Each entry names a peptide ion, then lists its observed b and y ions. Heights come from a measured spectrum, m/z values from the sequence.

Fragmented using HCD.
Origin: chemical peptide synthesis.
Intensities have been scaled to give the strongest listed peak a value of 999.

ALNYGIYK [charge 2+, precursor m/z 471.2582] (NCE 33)
147.113|739 = y1
185.128|330 = b2
299.171|100 = b3
310.176|549 = y2
423.260|70 = y3
480.282|320 = y4
643.345|380 = y5
757.388|999 = y6
870.472|110 = y7

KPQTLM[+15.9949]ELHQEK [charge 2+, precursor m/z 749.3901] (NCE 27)
226.155|141 = b2
276.155|101 = y2
354.214|151 = b3
404.214|161 = y3
547.787|121 = b9(2+)
611.816|242 = b10(2+)
676.337|545 = b11(2+)
685.343|999 = y11(2+)
783.400|111 = y6
844.423|111 = b7
957.507|111 = b8
1043.519|81 = y8
1094.566|192 = b9
1272.625|111 = y10
1369.678|101 = y11

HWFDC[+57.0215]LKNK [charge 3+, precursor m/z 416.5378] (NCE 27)
131.081|54 = y2(2+)
147.113|945 = y1
251.671|81 = y4(2+)
261.156|540 = y2
324.146|999 = b2
331.686|648 = y5(2+)
389.251|432 = y3
462.734|621 = y7(2+)
471.214|351 = b3
502.335|324 = y4
551.250|270 = b8(2+)
555.774|621 = y8(2+)
586.241|810 = b4
662.365|540 = y5
746.271|540 = b5
777.392|351 = y6
859.356|243 = b6
924.461|270 = y7

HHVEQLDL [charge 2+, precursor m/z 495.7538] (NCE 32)
132.102|420 = y1
247.129|519 = y2
252.122|120 = b4(2+)
275.125|679 = b2
316.151|529 = b5(2+)
360.213|10 = y3
372.693|40 = b6(2+)
374.194|300 = b3
430.206|50 = b7(2+)
503.236|519 = b4
617.314|10 = y5
631.295|999 = b5
716.383|120 = y6
744.379|220 = b6
859.406|290 = b7

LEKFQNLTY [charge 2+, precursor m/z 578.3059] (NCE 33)
182.081|999 = y1
243.134|170 = b2
283.129|500 = y2
371.229|30 = b3
380.703|70 = b6(2+)
396.213|20 = y3
457.243|40 = y7(2+)
487.769|30 = b8(2+)
518.297|90 = b4
646.356|110 = b5
760.399|260 = b6
873.483|120 = b7
913.478|110 = y7
974.531|40 = b8
1042.520|50 = y8